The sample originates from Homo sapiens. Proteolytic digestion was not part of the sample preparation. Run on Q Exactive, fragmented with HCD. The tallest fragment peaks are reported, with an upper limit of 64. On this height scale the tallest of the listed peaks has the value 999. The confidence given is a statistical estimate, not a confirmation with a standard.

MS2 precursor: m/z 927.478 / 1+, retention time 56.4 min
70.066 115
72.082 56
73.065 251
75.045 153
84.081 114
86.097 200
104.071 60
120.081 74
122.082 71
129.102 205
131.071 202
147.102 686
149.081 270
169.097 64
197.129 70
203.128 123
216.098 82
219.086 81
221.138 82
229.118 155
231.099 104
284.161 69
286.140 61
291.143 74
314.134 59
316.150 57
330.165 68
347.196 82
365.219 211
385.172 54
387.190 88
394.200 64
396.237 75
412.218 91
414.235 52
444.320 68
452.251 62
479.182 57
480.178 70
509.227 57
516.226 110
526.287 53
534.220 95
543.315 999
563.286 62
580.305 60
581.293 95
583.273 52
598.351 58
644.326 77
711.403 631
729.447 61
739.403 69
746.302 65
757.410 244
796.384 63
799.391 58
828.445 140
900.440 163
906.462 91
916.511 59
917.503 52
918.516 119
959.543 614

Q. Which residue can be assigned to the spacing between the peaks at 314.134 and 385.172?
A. The distance between the peaks is 71.038, which fits the residue mass of alanine (A), 71.037.

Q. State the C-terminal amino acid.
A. Leucine or isoleucine [L/I].

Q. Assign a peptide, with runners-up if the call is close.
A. SEPAPVSQL, probability 99%

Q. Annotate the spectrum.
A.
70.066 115 imm. P
72.082 56 imm. V
73.065 251 unknown
75.045 153 unknown
84.081 114 unknown
86.097 200 imm. L/I
104.071 60 unknown
120.081 74 unknown
122.082 71 unknown
129.102 205 unknown
131.071 202 unknown
147.102 686 unknown
149.081 270 unknown
169.097 64 unknown
197.129 70 unknown
203.128 123 unknown
216.098 82 unknown
219.086 81 unknown
221.138 82 unknown
229.118 155 unknown
231.099 104 unknown
284.161 69 internal PVS
286.140 61 a3
291.143 74 unknown
314.134 59 b3
316.150 57 unknown
330.165 68 unknown
347.196 82 y3
365.219 211 internal PAPV
385.172 54 b4
387.190 88 unknown
394.200 64 unknown
396.237 75 unknown
412.218 91 internal PVSQ
414.235 52 unknown
444.320 68 unknown
452.251 62 internal PAPVS
479.182 57 unknown
480.178 70 unknown
509.227 57 unknown
516.226 110 unknown
526.287 53 y5-NH3
534.220 95 unknown
543.315 999 y5
563.286 62 b6-H2O
580.305 60 unknown
581.293 95 b6
583.273 52 unknown
598.351 58 unknown
644.326 77 unknown
711.403 631 y7
729.447 61 unknown
739.403 69 unknown
746.302 65 unknown
757.410 244 unknown
796.384 63 b8
799.391 58 unknown
828.445 140 unknown
900.440 163 unknown
906.462 91 unknown
916.511 59 unknown
917.503 52 unknown
918.516 119 unknown
959.543 614 unknown

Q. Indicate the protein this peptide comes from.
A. Septin-9 (SEPTIN9, Q9UHD8), residues 211 to 219.

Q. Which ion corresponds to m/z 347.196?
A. m/z 347.196: y3, the last 3 residues (SQL), charge 1+.

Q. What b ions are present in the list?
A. b3, b4, b6 and b8.